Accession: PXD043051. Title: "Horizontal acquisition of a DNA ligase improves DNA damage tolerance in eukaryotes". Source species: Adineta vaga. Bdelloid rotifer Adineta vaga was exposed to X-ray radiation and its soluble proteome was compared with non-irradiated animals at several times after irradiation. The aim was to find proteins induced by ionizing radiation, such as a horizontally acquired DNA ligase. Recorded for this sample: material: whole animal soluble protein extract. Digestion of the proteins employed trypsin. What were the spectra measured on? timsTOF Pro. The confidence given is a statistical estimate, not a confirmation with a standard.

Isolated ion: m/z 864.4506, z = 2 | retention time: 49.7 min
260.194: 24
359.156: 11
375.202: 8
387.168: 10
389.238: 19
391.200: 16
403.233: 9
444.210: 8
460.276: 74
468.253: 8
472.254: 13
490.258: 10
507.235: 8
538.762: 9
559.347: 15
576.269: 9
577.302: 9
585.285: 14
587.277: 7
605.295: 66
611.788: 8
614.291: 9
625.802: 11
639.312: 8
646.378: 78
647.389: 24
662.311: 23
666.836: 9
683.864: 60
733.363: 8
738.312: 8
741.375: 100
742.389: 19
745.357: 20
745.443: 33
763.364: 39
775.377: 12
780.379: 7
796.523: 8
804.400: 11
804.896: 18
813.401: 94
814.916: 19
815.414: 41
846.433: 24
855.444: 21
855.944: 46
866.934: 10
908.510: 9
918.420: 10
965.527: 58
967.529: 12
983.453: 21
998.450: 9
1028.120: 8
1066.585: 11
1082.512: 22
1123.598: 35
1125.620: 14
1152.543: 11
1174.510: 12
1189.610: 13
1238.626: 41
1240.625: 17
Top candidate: VFDKDGTGYVSVAELK, confident
Elemental formula: C78H122N18O26; Calculated monoisotopic mass: 1726.8778 Da; Error: +5.1 ppm; Cleavages seen: 14 of 15; Precursor neutral mass: 1726.887 Da
Fragment matches:
m/z 260.194: y2
m/z 389.238: y3
m/z 460.276: y4
m/z 559.347: y5
m/z 646.378: y6
m/z 745.443: y7
m/z 908.510: y8
m/z 965.527: y9
m/z 1066.585: y10
m/z 1123.598: y11
m/z 1238.626: y12
m/z 683.864: y13^2+
m/z 741.375: y14^2+
m/z 814.916: y15^2+
m/z 490.258: b4
m/z 605.295: b5
m/z 662.311: b6
m/z 763.364: b7
m/z 983.453: b9
m/z 1082.512: b10
m/z 585.285: b11^2+
m/z 472.254: b4-H2O
m/z 587.277: b5-H2O
m/z 745.357: b7-H2O
m/z 576.269: b11-H2O^2+
m/z 625.802: b12-H2O^2+
m/z 577.302: a5
m/z 855.444: precursor-H2O^2+
m/z 855.944: precursor-NH3^2+
m/z 359.156: int. DKD
m/z 391.200: int. FDK